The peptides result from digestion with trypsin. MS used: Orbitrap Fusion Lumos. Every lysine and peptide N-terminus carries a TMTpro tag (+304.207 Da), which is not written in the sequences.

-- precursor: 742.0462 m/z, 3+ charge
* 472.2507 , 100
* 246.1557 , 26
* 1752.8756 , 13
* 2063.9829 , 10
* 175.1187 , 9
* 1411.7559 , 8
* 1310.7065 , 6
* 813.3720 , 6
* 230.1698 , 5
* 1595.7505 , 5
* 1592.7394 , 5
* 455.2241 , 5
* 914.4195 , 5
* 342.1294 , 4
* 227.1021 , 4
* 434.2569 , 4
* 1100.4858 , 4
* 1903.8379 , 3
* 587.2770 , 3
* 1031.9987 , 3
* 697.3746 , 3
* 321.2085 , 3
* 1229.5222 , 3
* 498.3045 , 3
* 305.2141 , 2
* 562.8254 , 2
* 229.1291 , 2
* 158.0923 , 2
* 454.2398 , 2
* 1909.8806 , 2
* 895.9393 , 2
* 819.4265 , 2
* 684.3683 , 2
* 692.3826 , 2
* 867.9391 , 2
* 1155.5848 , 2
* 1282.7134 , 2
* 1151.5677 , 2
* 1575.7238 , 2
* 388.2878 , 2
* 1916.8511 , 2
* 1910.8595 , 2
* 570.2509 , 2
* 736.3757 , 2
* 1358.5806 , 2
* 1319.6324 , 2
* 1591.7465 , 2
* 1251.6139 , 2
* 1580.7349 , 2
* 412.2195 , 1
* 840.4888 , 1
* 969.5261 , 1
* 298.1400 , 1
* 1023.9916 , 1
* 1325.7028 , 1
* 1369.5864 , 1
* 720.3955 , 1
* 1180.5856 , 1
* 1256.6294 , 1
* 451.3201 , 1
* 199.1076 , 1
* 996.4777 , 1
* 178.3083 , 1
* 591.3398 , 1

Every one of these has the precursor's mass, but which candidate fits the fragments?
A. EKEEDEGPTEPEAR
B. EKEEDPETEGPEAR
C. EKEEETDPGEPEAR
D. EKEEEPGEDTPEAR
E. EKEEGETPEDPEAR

Option E. b and y ions that find a matching peak: 11 for A, 11 for B, 11 for C, 11 for D and 18 for E.

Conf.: firm
Fragment ions: y1 175.1187; y2 246.1557; y4 472.2507; y5 587.2770; y7 813.3720; y8 914.4195; y10 1100.4858; y11 1229.5222; y12 1358.5806; y13++ 895.9393; b1 434.2569; b3++ 498.3045; b4++ 562.8254; b5++ 591.3398; b6 1310.7065; b7 1411.7559; b9++ 819.4265; b10 1752.8756; y1-NH3 158.0923; y2-NH3 229.1291; y4-H2O 454.2398; y4-NH3 455.2241; y5-NH3 570.2509; b7-H2O++ 697.3746; b10-H2O++ 867.9391; a6 1282.7134; precursor-NH3+++ 736.3757; TP internal 199.1076; PE internal 227.1021; PEA internal 298.1400; PED internal 342.1294; whole tag 305.2141